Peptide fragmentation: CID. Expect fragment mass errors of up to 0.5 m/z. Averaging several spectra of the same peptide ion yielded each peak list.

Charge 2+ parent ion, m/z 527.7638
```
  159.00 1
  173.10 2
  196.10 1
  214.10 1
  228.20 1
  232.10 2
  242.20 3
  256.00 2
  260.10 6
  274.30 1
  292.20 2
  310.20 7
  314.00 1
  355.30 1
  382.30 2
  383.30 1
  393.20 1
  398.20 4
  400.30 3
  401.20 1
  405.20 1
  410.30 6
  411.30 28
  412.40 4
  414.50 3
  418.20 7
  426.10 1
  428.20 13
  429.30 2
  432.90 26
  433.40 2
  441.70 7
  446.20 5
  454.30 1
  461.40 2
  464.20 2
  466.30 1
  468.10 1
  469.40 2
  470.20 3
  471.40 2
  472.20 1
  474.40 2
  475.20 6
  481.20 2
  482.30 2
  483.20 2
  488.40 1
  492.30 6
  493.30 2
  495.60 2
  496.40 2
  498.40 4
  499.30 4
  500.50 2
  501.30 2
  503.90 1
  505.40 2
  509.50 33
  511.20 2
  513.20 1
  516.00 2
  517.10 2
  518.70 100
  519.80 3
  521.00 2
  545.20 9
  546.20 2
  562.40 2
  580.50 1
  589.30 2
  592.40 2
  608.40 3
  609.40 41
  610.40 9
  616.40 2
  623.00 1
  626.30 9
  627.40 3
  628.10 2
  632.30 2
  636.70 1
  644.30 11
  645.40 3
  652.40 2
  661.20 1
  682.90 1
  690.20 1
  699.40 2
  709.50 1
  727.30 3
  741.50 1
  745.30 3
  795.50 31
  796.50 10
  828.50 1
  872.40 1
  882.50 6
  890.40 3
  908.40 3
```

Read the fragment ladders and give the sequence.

The precursor at m/z 527.7638 with charge 2+ has a neutral mass of 1053.513 Da.

y ladder from the C-terminus, baseline water + proton = 19.018:
y2 310.20: +291.18 = perhaps K/Q + Y (order unknown)
y3 411.30: +101.10 = T
y5 609.40: +198.10 = perhaps P + T, or V + V (order unknown)
y6 795.50: +186.10 = W
y7 882.50: +87.00 = S
How far from the last y ion to MH+? 172.02 = perhaps A + T, or D + G (order unknown)

Reading from the N-terminal end, the b series starts at a proton (1.007):
b(n) 260.10: +259.09 = perhaps C + R, or K/Q + M (order unknown)
b(n) 446.20: +186.10 = W
b(n) 545.20: +99.00 = V
b(n) 644.30: +99.10 = V
b(n) 745.30: +101.00 = T
b(n) 908.40: +163.10 = Y
Step from the last b ion to MH+ less water: 128.11 = K/Q

Result: [172.02]SWVVTY(K/Q), incomplete where a mass is shown.

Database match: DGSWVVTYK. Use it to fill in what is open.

172.02 = DG (calculated 172.048)
Its calculated mass is 1053.513 Da, and the precursor gives 1053.513.

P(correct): 99%
Fragment assignments:
* 242.20 = b_3-H2O
* 260.10 = b_3
* 310.20 = y_2
* 398.20 = y_6^2
* 411.30 = y_3
* 412.40 = y_3+i
* 418.20 = a_4
* 428.20 = b_4-H2O
* 429.30 = b_4-H2O+i
* 432.90 = y_7-H2O^2
* 446.20 = b_4
* 492.30 = y_4-H2O
* 518.70 = precursor-H2O^2
* 545.20 = b_5
* 546.20 = b_5+i
* 609.40 = y_5
* 610.40 = y_5+i
* 626.30 = b_6-H2O
* 627.40 = b_6-H2O+i
* 644.30 = b_6
* 645.40 = b_6+i
* 727.30 = b_7-H2O
* 745.30 = b_7
* 795.50 = y_6
* 796.50 = y_6+i
* 882.50 = y_7
* 890.40 = b_8-H2O
* 908.40 = b_8